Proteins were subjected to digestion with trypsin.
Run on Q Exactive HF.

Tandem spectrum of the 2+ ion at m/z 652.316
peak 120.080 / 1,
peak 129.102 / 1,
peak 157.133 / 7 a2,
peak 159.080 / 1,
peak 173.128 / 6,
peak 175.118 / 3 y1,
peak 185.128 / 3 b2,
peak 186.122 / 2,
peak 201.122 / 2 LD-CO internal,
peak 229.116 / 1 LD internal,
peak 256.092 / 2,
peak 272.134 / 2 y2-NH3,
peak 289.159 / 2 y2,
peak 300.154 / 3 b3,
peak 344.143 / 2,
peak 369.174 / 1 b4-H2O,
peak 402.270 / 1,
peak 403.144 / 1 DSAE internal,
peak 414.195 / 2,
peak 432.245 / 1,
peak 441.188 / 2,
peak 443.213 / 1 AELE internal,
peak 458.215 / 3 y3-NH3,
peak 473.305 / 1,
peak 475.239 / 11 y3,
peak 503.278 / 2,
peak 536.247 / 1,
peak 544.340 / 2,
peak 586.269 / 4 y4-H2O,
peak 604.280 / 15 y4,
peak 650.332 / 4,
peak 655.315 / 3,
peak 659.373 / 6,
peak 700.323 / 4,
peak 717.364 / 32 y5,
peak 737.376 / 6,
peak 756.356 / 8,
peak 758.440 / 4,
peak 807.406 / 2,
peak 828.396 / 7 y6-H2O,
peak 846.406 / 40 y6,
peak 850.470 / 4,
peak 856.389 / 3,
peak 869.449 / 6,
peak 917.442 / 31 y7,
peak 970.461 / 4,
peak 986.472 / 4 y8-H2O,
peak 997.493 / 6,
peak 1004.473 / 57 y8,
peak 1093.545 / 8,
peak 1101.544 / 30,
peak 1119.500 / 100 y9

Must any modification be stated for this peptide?
Modifications to report: none.

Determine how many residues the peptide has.
Length: 11 residues.

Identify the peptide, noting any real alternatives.
ALDSAELEWNR (prob. 99%)

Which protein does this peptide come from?
W2 domain-containing protein (PPAR00522_LOCUS14831, A0A7S0V4U6, Polytomella parva), residues 61 to 71; number of other genes with the same peptide: 1.

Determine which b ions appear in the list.
b2 and b3.